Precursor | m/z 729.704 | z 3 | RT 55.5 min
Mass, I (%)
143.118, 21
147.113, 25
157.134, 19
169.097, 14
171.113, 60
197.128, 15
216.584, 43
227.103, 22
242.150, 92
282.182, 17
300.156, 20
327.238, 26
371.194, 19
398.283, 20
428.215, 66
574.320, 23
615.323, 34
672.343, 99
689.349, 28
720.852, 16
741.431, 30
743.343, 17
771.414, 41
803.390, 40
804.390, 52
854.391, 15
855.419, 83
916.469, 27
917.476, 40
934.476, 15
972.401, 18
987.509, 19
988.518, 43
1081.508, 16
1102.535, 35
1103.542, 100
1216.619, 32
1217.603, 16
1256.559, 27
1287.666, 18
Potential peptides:
* VVPALPESGQAGPEPPEAEGGAK, 0.60
* anything else, 0.40
Precursor neutral mass: 2186.090 Da
Identified fragments: 855.419: y9, 428.215: y9^2+, 147.113: y1, 1081.508: y11, 854.391: y18^2+
Probably co-isolated: NEHVDYVDVGGAYVGPTQNR, charge 3, m/z 730.68; its peaks: 615.323: y5, 672.343: y6, 771.414: y7, 934.476: y8, 972.401: b8, 1256.559: b12

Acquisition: Derived from Bos taurus. Recorded for this sample: material: testes parenchyma. The digesting enzyme was trypsin. Spectra from Q Exactive, fragmentation method HCD.